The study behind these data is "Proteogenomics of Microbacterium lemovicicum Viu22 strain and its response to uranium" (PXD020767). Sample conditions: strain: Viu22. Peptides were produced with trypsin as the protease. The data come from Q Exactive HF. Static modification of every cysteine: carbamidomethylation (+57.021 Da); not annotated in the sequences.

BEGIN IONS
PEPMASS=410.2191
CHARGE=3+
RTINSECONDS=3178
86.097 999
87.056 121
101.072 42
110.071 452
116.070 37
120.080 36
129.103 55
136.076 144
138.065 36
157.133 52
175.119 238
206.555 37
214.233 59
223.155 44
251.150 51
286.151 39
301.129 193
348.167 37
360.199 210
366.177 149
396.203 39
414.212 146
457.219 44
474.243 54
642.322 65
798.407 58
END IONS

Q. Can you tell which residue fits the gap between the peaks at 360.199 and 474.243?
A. The two peaks differ by 114.044; this matches asparagine (N), residue mass 114.043.

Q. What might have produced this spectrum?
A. LYHLDLNGQR (0.90); alternatively LYHIDLNGQR (0.10)
The sequence fits with Ile and with Leu.

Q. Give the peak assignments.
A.
86.097 → imm. L/I
87.056 → imm. N
101.072 → imm. Q
110.071 → imm. H
136.076 → imm. Y
175.119 → y1
223.155 → int. HL-CO
251.150 → int. HL
286.151 → y2-NH3
301.129 → int. YH
360.199 → y3
366.177 → int. HLD
396.203 → b3-H2O
414.212 → b3
457.219 → y4-NH3
474.243 → y4
642.322 → b5
798.407 → y7-NH3

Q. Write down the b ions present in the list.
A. b3 and b5.

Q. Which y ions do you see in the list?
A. y1, y3 and y4.

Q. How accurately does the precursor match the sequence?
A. The error is -0.4 ppm relative to the theoretical m/z of 410.2193.